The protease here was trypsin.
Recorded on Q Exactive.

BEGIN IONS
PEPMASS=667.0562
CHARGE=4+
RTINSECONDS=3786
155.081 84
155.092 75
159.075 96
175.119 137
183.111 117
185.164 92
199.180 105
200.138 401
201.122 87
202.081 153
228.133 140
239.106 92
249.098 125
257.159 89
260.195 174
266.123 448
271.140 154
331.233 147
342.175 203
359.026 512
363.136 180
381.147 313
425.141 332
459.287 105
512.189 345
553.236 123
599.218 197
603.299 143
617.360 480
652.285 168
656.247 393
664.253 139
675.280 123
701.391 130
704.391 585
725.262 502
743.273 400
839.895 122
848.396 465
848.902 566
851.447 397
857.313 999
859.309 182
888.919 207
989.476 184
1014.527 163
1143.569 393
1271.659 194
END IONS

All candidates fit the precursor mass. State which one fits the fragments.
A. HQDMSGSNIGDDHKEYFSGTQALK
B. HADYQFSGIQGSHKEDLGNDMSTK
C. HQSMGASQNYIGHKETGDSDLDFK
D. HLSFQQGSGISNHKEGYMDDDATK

Answer: A

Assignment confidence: 99%
Marked peaks: {"159.075": "internal GT", "200.138": "internal NI-CO", "202.081": "internal SN", "228.133": "internal NI", "249.098": "b(2)-NH3", "260.195": "y(2)", "266.123": "b(2)", "331.233": "y(3)", "363.136": "b(3)-H2O", "381.147": "b(3)", "425.141": "internal GDDH", "459.287": "y(4)", "512.189": "b(4)", "599.218": "b(5)", "617.360": "y(6)", "656.247": "b(6)", "704.391": "y(7)", "725.262": "b(7)-H2O", "743.273": "b(7)", "839.895": "y(15)-NH3^2", "848.396": "y(15)^2", "848.902": "y(15)^2 13C", "851.447": "y(8)", "857.313": "b(8)", "1014.527": "y(9)", "1143.569": "y(10)", "1271.659": "y(11)"}